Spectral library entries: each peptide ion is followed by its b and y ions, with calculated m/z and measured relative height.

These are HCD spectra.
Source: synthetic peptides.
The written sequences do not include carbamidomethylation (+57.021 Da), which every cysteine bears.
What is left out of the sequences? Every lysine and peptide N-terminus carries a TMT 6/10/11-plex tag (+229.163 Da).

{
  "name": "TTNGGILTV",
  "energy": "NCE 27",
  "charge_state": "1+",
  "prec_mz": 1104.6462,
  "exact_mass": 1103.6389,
  "moz": [331.218,432.266,546.308,603.330,660.351,673.388,773.435,774.436,886.520,987.567],
  "relInt": [140,140,230,140,260,20,1000,30,1000,690],
  "assignment": ["b1","b2","b3","b4","b5","y7","b6","y8","b7","b8"]
}

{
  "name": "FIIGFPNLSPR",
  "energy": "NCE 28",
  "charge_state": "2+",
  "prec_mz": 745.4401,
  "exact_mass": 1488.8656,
  "moz": [175.119,272.172,359.204,377.239,472.288,490.323,586.331,603.407,660.428,683.383,807.497,830.452,887.473,1000.557,1018.592,1113.641,1131.676,1218.708],
  "relInt": [80,140,60,630,40,840,20,430,210,310,520,110,710,1000,180,470,130,290],
  "assignment": ["y1","y2","y3","b1","y4","b2","y5","b3","b4","y6","b5","y7","y8","y9","b7","y10","b8","b9"]
}

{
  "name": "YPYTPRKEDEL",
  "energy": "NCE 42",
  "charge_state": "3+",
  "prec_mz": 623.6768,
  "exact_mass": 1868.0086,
  "moz": [132.102,393.234,490.286,504.279,558.317,608.840,653.350,690.372,738.898,754.397,862.472,1115.626,1216.673],
  "relInt": [30,1000,90,50,80,230,300,90,420,120,60,30,30],
  "assignment": ["y1","b1","b2","b6++","y7++","y8++","b3","y9++","y10++","b4","y5","y7","y8"]
}

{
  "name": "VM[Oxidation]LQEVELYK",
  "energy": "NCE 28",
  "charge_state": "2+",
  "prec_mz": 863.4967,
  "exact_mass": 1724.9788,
  "moz": [329.239,376.276,476.274,539.339,589.358,652.423,717.417,781.466,846.459,880.534,945.528,1009.577,1074.570,1137.635,1187.654,1250.719,1350.718,1397.755],
  "relInt": [1000,990,360,630,210,600,250,520,300,450,160,250,210,160,150,120,100,80],
  "assignment": ["b1","y1","b2","y2","b3","y3","b4","y4","b5","y5","b6","y6","b7","y7","b8","y8","b9","y9"]
}

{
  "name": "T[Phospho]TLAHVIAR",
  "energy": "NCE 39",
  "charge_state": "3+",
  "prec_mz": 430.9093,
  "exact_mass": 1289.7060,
  "moz": [175.119,246.156,298.187,333.706,359.240,411.184,417.210,458.309,512.232,595.367,625.316,666.405,696.353,779.489],
  "relInt": [470,150,320,40,710,100,60,1000,90,270,130,130,170,20],
  "assignment": ["y1","y2","y5++","y6++","y3","b1","b5++","y4","b2","y5","b3","y6","b4","y7"]
}

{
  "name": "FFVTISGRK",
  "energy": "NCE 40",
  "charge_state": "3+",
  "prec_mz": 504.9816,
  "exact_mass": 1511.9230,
  "moz": [266.692,295.203,338.719,376.276,377.239,395.261,445.785,495.319,524.307,532.377,568.853,589.398,623.375,676.430,724.423,789.514,837.507,890.562,924.539,981.561,989.630,1136.699],
  "relInt": [70,220,170,1000,830,120,170,340,920,10,620,40,670,120,610,70,80,170,30,60,80,20],
  "assignment": ["y2++","y3++","y4++","y1","b1","y5++","y6++","y7++","b2","y2","y8++","y3","b3","y4","b4","y5","b5","y6","b6","b7","y7","y8"]
}

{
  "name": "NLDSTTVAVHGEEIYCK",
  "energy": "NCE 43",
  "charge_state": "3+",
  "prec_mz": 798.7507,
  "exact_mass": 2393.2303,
  "moz": [344.213,376.276,457.297,536.306,572.324,632.813,659.356,662.857,699.370,760.404,791.899,812.454,861.452,941.496,960.520,1031.557,1070.539,1127.560,1130.625,1264.619],
  "relInt": [420,520,310,620,1000,70,300,50,710,480,50,210,950,140,450,730,100,290,160,80],
  "assignment": ["b1","y1","b2","y2","b3","y8++","b4","b11++","y3","b5","b13++","y4","b6","y5","b7","b8","y6","y7","b9","y8"]
}

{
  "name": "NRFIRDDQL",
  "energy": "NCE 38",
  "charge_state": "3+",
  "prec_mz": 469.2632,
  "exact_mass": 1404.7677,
  "moz": [132.102,250.661,324.195,344.213,380.737,458.788,516.301,573.815,637.844,646.315,906.468],
  "relInt": [333,444,111,167,222,111,278,1000,56,56,111],
  "assignment": ["y1","b2++","b3++","b1","b4++","b5++","b6++","b7++","b8++","y5","y7"]
}

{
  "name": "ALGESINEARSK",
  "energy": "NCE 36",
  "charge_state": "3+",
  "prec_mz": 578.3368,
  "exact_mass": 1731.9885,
  "moz": [301.207,310.208,345.727,376.276,410.248,414.291,463.308,467.269,471.313,523.811,567.327],
  "relInt": [960,60,860,450,50,450,1000,60,440,50,280],
  "assignment": ["b1","y3++","y4++","y1","y5++","b2","y2","y6++","b3","y7++","y8++"]
}

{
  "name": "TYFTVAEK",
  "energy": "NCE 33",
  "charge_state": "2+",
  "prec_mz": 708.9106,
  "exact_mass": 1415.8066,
  "moz": [331.218,376.276,494.281,505.318,576.355,641.350,675.424,742.397,776.472,841.466,912.503,923.540,1041.545,1086.603],
  "relInt": [1000,960,700,470,980,600,480,560,550,390,260,380,200,310],
  "assignment": ["b1","y1","b2","y2","y3","b3","y4","b4","y5","b5","b6","y6","b7","y7"]
}

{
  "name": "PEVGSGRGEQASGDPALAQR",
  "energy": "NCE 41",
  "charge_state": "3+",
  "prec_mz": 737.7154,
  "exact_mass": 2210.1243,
  "moz": [175.119,303.178,374.215,456.266,456.759,487.299,549.791,555.334,558.336,612.355,613.820,649.339,655.389,692.855,699.387,721.365,756.409,756.879,778.879,827.405,828.906,862.924,878.440,914.469,919.466,985.506,1113.565,1299.629],
  "relInt": [180,30,50,120,30,30,40,50,20,40,30,30,1000,10,30,10,30,10,500,50,20,80,20,40,20,30,20,10],
  "assignment": ["y1","y2","y3","b2","b7++","y4","b9++","b3","y5","b4","b10++","b11++","y6","b12++","b5","b13++","b6","y15++","b14++","b15++","y17++","b16++","y18++","y9","b17++","y10","y11","y13"]
}

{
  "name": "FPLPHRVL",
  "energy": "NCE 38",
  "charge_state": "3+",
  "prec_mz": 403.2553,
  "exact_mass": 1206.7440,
  "moz": [231.170,262.669,311.195,377.239,387.271,411.247,474.291,524.330,587.375,621.383],
  "relInt": [10,20,30,1000,60,30,50,140,50,260],
  "assignment": ["y2","y4++","y5++","b1","y3","b5++","b2","y4","b3","y5"]
}

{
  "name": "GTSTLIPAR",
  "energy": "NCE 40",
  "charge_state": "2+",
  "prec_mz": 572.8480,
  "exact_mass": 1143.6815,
  "moz": [175.119,246.156,287.192,343.209,388.239,456.293,475.271,569.377,576.319,670.425,689.403,757.457,802.487,858.504,899.540,970.577],
  "relInt": [970,40,130,470,100,80,130,80,880,60,1000,90,380,50,20,60],
  "assignment": ["y1","y2","b1","y3","b2","y4","b3","y5","b4","y6","b5","y7","b6","y8","b7","b8"]
}